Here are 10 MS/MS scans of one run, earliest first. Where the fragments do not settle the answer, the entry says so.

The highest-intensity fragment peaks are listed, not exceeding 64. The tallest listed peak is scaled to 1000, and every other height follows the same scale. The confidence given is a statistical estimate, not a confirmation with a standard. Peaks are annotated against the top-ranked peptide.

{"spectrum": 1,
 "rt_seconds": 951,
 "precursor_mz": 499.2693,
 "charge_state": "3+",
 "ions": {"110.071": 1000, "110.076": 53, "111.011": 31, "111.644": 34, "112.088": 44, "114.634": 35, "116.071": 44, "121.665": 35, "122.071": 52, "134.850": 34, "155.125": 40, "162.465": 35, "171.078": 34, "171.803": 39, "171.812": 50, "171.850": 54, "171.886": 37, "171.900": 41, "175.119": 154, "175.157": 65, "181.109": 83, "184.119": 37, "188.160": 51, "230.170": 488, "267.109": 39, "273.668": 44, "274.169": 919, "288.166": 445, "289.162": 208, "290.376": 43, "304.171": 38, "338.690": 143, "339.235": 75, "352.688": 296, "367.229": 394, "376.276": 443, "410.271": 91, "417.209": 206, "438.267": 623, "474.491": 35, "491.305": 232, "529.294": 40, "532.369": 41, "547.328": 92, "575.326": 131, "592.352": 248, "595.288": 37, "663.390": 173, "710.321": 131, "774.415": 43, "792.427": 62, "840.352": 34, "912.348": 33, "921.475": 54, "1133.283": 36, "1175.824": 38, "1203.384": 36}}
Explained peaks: 376.276 y1; 491.305 y2; 592.352 y3; 663.390 y4; 792.427 y5; 921.475 y6; 367.229 b1; 184.119 b1(2+); 438.267 b2; 575.326 b3; 288.166 b3(2+); 352.688 b4(2+); 417.209 b5(2+); 774.415 y5-18; 339.235 a1; 410.271 a2; 547.328 a3; 267.109 internal HE; 110.071 Imm-H; 230.170 intact tag
Best match: [TMT6plex]-HAHEEATDK[TMT6plex]
Confidence: almost certain, 99%
Next best: none close

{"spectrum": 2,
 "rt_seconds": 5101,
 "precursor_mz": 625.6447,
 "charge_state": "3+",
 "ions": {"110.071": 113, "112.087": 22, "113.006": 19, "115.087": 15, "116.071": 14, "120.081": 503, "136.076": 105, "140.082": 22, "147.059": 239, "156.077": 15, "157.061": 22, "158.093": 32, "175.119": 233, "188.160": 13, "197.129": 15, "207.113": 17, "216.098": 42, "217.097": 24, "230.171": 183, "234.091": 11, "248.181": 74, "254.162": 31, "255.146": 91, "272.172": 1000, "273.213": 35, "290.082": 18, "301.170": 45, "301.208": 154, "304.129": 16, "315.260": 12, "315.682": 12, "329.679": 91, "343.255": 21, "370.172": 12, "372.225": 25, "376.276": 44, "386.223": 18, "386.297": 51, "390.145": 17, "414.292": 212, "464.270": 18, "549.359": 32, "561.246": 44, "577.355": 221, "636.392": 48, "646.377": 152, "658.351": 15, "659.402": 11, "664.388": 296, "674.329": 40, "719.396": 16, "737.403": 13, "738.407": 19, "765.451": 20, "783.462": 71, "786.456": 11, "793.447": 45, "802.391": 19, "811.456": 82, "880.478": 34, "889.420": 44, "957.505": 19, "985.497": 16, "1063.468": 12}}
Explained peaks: 175.119 y1; 272.172 y2; 561.246 y4; 674.329 y5; 802.391 y6; 889.420 y7; 1063.468 y8; 301.208 b1; 414.292 b2; 577.355 b3; 664.388 b4; 811.456 b5; 985.497 b6; 158.093 y1-17; 254.162 y2-18; 255.146 y2-17; 370.172 y3-17; 646.377 b4-18; 793.447 b5-18; 273.213 a1; 386.297 a2; 549.359 a3; 636.392 a4; 783.462 a5; 957.505 a6; 216.098 internal SQ; 290.082 internal C[+71.0371]D; 390.145 internal C[+71.0371]SQ; 112.087 Imm-R-17; 120.081 Imm-F; 136.076 Imm-Y; 230.171 intact tag
Best match: [+229.1629]-AIYSFC[+71.0371]SQIC[+71.0371]DPR via the M+1 peak
Confidence: highly likely, 90%
Next best: none close

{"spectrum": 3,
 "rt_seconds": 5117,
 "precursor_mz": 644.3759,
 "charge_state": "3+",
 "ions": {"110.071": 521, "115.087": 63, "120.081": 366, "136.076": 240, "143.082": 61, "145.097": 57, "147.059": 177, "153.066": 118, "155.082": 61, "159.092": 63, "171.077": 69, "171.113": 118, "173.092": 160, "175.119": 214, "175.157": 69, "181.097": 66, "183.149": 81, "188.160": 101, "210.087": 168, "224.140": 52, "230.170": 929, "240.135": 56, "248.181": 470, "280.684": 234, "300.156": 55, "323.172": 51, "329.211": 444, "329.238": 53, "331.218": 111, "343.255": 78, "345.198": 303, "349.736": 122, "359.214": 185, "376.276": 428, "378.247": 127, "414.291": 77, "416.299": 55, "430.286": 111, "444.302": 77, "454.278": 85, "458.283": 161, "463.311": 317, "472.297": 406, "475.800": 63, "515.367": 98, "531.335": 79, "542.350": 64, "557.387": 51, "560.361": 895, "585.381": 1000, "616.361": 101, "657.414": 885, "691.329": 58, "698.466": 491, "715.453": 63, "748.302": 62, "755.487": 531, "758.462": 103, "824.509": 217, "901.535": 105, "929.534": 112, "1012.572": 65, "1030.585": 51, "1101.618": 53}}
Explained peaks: 376.276 y1; 463.311 y2; 560.361 y3; 280.684 y3(2+); 657.414 y4; 329.211 y4(2+); 758.462 y5; 359.214 b1; 472.297 b2; 585.381 b3; 698.466 b4; 755.487 b5; 929.534 b6; 1030.585 b7; 1101.618 b8; 542.350 y3-18; 1012.572 b7-18; 331.218 a1; 444.302 a2; 557.387 a3; 901.535 a6; 115.087 internal AA-28; 143.082 internal AA; 145.097 internal TA-28; 155.082 internal TA-18; 171.113 internal LG; 173.092 internal TA; 230.170 intact tag
Best match: [+229.1629]-EILLGC[+71.0371]TAATPPSK[+229.1629] via the M+1 peak
Confidence: highly likely, 90%
Next best: none close

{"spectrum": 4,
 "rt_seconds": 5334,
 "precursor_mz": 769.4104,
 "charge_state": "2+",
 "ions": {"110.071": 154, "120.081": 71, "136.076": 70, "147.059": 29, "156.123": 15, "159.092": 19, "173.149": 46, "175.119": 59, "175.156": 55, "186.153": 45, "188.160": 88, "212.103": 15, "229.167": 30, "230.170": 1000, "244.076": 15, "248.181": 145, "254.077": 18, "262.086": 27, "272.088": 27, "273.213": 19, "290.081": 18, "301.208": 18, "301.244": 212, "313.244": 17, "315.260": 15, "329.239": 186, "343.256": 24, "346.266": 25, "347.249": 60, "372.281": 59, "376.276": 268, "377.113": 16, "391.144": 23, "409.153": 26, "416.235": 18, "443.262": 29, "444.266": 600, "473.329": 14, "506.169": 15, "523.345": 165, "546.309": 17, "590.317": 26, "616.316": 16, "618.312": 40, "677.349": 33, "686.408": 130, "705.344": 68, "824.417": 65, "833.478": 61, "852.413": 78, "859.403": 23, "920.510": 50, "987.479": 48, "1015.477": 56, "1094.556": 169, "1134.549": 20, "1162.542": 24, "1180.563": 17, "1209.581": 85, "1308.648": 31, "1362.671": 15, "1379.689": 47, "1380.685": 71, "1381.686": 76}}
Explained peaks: 376.276 y1; 523.345 y2; 686.408 y3; 833.478 y4; 920.510 y5; 1094.556 y6; 1209.581 y7; 329.239 b1; 444.266 b2; 618.312 b3; 705.344 b4; 852.413 b5; 1015.477 b6; 1162.542 b7; 301.244 a1; 590.317 a3; 677.349 a4; 824.417 a5; 987.479 a6; 1134.549 a7; 244.076 internal C[+71.0371]S-18; 262.086 internal C[+71.0371]S; 290.081 internal N[+0.9840]C[+71.0371]; 377.113 internal N[+0.9840]C[+71.0371]S; 391.144 internal C[+71.0371]SF-18; 409.153 internal C[+71.0371]SF; 120.081 Imm-F; 136.076 Imm-Y; 230.170 intact tag
Best match: [+229.1629]-VN[+0.9840]C[+71.0371]SFYFK[+229.1629]
Confidence: highly likely, 90%
Next best: none close

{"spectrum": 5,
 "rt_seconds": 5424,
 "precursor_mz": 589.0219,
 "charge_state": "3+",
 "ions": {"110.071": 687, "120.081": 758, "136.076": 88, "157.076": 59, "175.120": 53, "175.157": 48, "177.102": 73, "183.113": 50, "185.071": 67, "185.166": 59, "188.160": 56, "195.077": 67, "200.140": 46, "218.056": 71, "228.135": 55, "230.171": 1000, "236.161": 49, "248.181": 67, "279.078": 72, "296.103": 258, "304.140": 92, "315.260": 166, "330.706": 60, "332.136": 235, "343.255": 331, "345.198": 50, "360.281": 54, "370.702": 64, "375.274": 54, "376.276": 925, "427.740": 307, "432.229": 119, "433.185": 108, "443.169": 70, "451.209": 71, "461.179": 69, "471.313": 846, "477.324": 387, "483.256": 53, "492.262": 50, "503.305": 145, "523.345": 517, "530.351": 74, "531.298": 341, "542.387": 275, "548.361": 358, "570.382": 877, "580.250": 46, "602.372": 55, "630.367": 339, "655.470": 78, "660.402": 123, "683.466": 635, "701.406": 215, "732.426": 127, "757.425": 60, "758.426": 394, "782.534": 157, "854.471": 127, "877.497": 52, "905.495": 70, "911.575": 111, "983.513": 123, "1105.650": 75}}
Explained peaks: 376.276 y1; 523.345 y2; 660.402 y3; 330.706 y3(2+); 757.425 y4; 854.471 y5; 427.740 y5(2+); 983.513 y6; 492.262 y6(2+); 343.255 b1; 471.313 b2; 570.382 b3; 683.466 b4; 782.534 b5; 911.575 b6; 1105.650 b8; 370.702 y4-17(2+); 483.256 y6-18(2+); 315.260 a1; 542.387 a3; 655.470 a4; 195.077 internal PD[Dehydrated]; 200.140 internal QV-28; 228.135 internal QV; 332.136 internal PD[Dehydrated]H; 461.179 internal EPD[Dehydrated]H; 110.071 Imm-H; 120.081 Imm-F; 230.171 intact tag
Best match: [TMT6plex]-IQVLVEPD[Dehydrated]HFK[TMT6plex]
Confidence: highly likely, 90%
Next best: none close

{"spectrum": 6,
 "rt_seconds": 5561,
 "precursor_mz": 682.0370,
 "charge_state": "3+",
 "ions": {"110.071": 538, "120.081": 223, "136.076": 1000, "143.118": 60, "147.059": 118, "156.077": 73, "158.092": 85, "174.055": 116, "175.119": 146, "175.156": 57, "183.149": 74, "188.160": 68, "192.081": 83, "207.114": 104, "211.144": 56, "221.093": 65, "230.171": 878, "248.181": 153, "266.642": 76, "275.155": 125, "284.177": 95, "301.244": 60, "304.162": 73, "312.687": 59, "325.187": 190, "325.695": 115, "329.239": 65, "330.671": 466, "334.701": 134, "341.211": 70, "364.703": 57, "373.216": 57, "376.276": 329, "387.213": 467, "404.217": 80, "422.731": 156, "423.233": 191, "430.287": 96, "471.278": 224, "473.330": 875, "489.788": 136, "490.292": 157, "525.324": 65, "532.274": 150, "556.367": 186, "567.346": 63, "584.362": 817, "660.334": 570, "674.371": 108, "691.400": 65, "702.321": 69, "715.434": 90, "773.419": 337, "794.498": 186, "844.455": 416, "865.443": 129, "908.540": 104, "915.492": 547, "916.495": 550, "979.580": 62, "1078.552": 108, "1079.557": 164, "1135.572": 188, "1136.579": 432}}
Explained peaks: 376.276 y1; 473.330 y2; 691.400 y3; 865.443 y4; 471.278 b3; 584.362 b4; 794.498 b6; 908.540 b7; 979.580 b8; 674.371 y3-17; 556.367 a4; 325.187 internal PLN; 230.171 intact tag
Best match: [+229.1629]-PGSLPLNAEAC[+71.0371]W[+31.9898]PK[+229.1629]
Confidence: about even, 40%
Next best: something else [about even, 60%]

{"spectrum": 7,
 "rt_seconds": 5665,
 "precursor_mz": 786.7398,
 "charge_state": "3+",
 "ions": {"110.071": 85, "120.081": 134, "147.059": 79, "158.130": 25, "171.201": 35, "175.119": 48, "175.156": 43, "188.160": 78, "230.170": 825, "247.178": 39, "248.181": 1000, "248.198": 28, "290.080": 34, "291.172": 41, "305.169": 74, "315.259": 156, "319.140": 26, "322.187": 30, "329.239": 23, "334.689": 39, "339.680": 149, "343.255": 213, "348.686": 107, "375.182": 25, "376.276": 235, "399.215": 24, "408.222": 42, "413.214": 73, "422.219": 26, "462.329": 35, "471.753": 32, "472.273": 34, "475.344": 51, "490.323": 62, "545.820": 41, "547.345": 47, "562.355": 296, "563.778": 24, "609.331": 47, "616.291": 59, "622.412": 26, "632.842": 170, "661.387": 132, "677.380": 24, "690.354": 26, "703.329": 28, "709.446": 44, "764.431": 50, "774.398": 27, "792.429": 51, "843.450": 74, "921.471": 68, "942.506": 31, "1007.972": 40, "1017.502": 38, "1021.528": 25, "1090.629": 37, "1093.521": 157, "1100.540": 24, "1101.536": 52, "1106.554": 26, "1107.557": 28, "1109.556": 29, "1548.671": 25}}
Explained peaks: 376.276 y1; 475.344 y2; 622.412 y3; 709.446 y4; 472.273 b3; 609.331 b4; 305.169 b4(2+); 348.686 b5(2+); 422.219 b6(2+); 942.506 b7; 471.753 b7(2+); 616.291 b9(2+); 339.680 b5-18(2+); 413.214 b6-18(2+); 110.071 Imm-H; 120.081 Imm-F; 230.170 intact tag
Best match: [+229.1629]-ANGHSFVC[+71.0371]DVN[+0.9840]GFSFVK[+229.1629]
Confidence: more likely than not, 80%
Next best: [+229.1629]-ANGHSFVC[+71.0371]DVNGFSFVK[+229.1629] via the M+1 peak [less likely, 10%]
The 1 Da shift has two readings: isotope or deamidation.

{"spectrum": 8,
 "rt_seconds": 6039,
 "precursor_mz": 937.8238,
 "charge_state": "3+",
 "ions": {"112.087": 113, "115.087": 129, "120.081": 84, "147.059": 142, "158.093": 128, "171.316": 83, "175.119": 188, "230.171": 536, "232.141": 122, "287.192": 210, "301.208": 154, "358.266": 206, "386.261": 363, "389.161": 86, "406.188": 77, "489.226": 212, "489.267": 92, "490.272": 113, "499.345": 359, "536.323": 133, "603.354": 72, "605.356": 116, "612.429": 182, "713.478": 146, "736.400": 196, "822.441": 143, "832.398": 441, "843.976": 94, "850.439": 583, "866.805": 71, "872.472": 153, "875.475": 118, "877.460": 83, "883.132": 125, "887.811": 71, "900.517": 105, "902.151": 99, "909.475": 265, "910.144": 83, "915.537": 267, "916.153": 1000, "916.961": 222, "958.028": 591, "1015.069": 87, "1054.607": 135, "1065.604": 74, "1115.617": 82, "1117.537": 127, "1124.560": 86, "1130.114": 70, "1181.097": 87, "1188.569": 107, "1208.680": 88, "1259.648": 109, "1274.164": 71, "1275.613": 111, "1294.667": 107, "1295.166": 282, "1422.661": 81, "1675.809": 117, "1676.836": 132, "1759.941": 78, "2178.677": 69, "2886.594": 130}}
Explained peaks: 175.119 y1; 232.141 y2; 406.188 y3; 287.192 b1; 386.261 b2; 499.345 b3; 612.429 b4; 713.478 b5; 915.537 b7; 536.323 b8(2+); 843.976 b15(2+); 900.517 b16(2+); 958.028 b17(2+); 158.093 y1-17; 389.161 y3-17; 489.226 y4-64; 832.398 y7-64; 1117.537 y10-64; 1188.569 y11-64; 1675.809 y16-64; 1054.607 b8-17; 1208.680 b10-17; 358.266 a2; 916.153 p-64(3+); 112.087 Imm-R-17; 120.081 Imm-F; 230.171 intact tag
Best match: [+229.1629]-GVILTSDRPGVFSAGLDLTEM[+15.9949]C[+71.0371]GR via the M+1 peak
Confidence: highly likely, 90%
Next best: none close

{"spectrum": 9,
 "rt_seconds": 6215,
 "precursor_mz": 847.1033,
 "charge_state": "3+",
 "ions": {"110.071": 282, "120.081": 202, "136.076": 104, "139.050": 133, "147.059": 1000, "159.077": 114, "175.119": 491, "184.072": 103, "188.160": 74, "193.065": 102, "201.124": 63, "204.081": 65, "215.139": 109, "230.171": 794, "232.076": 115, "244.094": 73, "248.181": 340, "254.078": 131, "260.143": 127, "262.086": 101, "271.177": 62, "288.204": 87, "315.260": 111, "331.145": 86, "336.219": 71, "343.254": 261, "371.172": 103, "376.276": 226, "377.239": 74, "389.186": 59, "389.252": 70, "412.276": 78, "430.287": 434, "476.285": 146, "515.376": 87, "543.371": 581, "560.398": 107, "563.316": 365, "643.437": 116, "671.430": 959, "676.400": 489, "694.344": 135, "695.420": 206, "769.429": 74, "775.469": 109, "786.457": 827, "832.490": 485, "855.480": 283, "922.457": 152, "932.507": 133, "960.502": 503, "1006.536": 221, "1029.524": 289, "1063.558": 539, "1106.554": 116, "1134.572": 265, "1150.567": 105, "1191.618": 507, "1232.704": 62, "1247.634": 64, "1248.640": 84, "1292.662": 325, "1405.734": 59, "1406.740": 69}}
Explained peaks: 175.119 y1; 288.204 y2; 389.252 y3; 476.285 y4; 563.316 y5; 676.400 y6; 775.469 y7; 832.490 y8; 1006.536 y9; 1063.558 y10; 1191.618 y12; 1292.662 y13; 343.254 b1; 430.287 b2; 543.371 b3; 671.430 b4; 786.457 b5; 960.502 b6; 1247.634 b8; 271.177 y2-17; 412.276 b2-18; 769.429 b5-17; 315.260 a1; 515.376 a3; 643.437 a4; 932.507 a6; 159.077 internal TG; 201.124 internal SL; 204.081 internal GC[+71.0371]-28; 215.139 internal LT; 232.076 internal GC[+71.0371]; 244.094 internal QN[+0.9840]; 331.145 internal C[+71.0371]GV; 389.186 internal C[+71.0371]LT; 230.171 intact tag; 1248.640 b8+i
Best match: [+229.1629]-LSLQN[+0.9840]C[+71.0371]C[+71.0371]LTGAGC[+71.0371]GVLSSTLR
Confidence: highly likely, 90%
Next best: none close

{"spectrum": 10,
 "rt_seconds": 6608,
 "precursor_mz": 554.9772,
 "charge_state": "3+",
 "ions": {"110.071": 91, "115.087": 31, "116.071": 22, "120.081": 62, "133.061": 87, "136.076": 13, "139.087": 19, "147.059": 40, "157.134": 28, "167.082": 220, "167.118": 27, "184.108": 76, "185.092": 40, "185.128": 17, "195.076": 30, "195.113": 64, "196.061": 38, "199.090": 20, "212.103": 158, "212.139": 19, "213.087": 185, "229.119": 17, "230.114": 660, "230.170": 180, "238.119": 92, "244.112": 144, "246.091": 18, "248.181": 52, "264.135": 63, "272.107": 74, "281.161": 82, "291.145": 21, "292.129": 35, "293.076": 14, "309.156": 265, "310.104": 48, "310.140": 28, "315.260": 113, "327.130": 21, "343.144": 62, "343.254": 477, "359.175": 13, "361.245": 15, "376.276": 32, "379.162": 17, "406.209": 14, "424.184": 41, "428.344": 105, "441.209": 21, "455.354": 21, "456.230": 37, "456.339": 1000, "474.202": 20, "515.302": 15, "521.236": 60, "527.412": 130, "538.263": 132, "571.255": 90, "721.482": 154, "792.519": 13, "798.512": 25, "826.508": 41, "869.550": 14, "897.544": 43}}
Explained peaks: 133.061 y1; 230.114 y2; 441.209 y4; 538.263 y5; 343.254 b1; 456.339 b2; 826.508 b5; 897.544 b6; 212.103 y2-18; 213.087 y2-17; 327.130 y3-17; 424.184 y4-17; 521.236 y5-17; 315.260 a1; 428.344 a2; 527.412 a3; 798.512 a5; 869.550 a6; 157.134 internal AL-28; 167.118 internal PP-28; 185.128 internal AL; 195.113 internal PP; 229.119 internal LD; 244.112 internal PC[+71.0371]-28; 246.091 internal C[+71.0371]A; 272.107 internal PC[+71.0371]; 309.156 internal PPN; 310.140 internal DPP; 343.144 internal PC[+71.0371]A; 359.175 internal C[+71.0371]AL; 406.209 internal PPNP; 456.230 internal PC[+71.0371]AL; 474.202 internal C[+71.0371]ALD; 571.255 internal PC[+71.0371]ALD; 230.170 intact tag
Best match: [+229.1629]-LLVPC[+71.0371]ALDPPNPN
Confidence: highly likely, 90%
Next best: none close

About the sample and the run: Sample origin: Homo sapiens. Experimental condition: strain: HUDEP2; material: cells; mixed conditions: wild type and HBB knockout. The proteins were cleaved with trypsin. Fragment spectra were generated by HCD and measured on LTQ Orbitrap.